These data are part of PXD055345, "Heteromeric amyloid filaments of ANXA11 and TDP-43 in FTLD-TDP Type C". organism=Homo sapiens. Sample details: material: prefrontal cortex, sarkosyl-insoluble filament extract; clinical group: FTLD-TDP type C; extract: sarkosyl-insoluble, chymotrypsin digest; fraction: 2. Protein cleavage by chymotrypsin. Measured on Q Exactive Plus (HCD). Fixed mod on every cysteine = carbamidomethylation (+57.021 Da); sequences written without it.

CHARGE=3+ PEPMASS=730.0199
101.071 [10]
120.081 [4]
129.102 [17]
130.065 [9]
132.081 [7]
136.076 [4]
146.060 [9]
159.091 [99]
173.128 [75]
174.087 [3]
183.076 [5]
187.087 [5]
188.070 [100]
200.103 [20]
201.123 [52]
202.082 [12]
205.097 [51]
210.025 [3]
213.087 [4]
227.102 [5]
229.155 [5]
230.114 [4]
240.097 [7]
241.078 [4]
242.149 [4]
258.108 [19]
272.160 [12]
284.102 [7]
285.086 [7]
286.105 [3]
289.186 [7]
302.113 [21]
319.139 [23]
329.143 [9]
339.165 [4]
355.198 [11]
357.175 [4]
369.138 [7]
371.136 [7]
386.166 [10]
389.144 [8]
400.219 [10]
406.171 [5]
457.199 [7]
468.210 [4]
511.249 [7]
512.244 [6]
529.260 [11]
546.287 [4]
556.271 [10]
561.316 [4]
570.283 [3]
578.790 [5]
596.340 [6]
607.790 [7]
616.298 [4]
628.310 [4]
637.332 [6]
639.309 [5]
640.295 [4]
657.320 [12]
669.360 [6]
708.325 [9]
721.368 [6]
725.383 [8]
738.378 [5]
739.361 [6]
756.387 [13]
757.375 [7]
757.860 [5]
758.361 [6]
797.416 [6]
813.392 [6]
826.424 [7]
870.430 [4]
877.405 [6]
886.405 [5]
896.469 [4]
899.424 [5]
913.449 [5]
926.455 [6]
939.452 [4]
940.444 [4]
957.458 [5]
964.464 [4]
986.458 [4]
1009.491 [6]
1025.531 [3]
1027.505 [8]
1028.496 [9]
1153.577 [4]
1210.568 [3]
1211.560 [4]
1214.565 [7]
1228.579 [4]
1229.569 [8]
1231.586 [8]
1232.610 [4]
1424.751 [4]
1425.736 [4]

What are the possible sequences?
1) SLAQEQVGGSPEKLQETSNW (confident, 99%)

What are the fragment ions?
imm(Q) 101.071
imm(W) 159.091
a2 173.128
int SN-CO 174.087
y1-H2O 187.087
int AQ 200.103
b2 201.123
int SN 202.082
y1 205.097
int PE 227.102
int QE-CO 230.114
int QE-H2O 240.097
int LQ 242.149
int QE 258.108
b3 272.160
y2-NH3 302.113
y2 319.139
int AQE 329.143
int EQV-H2O 339.165
int PEK 355.198
int EQV 357.175
int QEQ 386.166
y3-NH3 389.144
b4 400.219
y3 406.171
b5-H2O 511.249
b5 529.260
int PEKLQ 596.340
y10-NH3 2+ 607.790
y10 2+ 616.298
b6-H2O 639.309
b6-NH3 640.295
b6 657.320
y13-NH3 2+ 708.325
int PEKLQE 725.383
b7-H2O 738.378
b7-NH3 739.361
b7 756.387
y14-NH3 2+ 757.860
y14-NH3 2+ 13C 758.361
b9 870.430
y7 877.405
y16-NH3 2+ 886.405
b18-H2O 2+ 926.455
b10-H2O 939.452
b10 957.458
y10-NH3 1214.565
y10 1231.586

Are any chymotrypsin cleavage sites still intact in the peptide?
2 altogether: after L2 and L14.

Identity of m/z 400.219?
m/z 400.219 = b4; the first 4 residues (SLAQ), charge 1+.